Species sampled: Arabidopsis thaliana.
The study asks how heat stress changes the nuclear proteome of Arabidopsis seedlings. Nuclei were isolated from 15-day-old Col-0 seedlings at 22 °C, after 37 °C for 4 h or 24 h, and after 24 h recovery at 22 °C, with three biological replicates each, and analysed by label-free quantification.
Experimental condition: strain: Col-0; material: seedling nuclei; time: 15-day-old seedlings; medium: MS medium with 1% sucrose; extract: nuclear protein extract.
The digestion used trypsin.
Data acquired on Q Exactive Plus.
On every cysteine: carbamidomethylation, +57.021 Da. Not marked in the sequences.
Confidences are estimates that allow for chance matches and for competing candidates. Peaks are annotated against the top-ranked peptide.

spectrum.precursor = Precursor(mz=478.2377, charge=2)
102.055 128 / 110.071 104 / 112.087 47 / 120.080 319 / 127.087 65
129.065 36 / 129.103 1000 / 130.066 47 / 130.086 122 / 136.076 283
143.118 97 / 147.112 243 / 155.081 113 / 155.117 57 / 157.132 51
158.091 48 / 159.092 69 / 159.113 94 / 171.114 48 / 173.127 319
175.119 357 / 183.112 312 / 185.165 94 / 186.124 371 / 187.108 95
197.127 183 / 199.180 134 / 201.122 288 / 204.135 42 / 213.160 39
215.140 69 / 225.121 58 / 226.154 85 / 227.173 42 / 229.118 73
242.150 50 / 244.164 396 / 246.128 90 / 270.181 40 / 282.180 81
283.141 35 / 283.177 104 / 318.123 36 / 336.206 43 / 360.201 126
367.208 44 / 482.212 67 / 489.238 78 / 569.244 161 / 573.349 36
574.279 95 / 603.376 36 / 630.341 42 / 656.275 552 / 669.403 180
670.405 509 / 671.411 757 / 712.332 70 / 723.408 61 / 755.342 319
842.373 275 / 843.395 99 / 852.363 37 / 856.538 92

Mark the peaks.
y(1) +R = 175.12 | y(3) +FC = 482.21 | y(4) +S = 569.24 | y(5) +S = 656.28 | y(6) +V = 755.34 | y(7) +S = 842.37 | b(2) +LS = 201.12 | y(1)-NH3 = 158.09 | y(2)-NH3 = 318.12 | b(2)-H2O = 183.11 | b(3)-H2O = 282.18 | a(2) = 173.13 | F immonium = 120.08

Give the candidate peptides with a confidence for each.
LSVSSFCR
Posterior probability: 0.99
Next best: none

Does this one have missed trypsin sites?
Missed cleavages: none.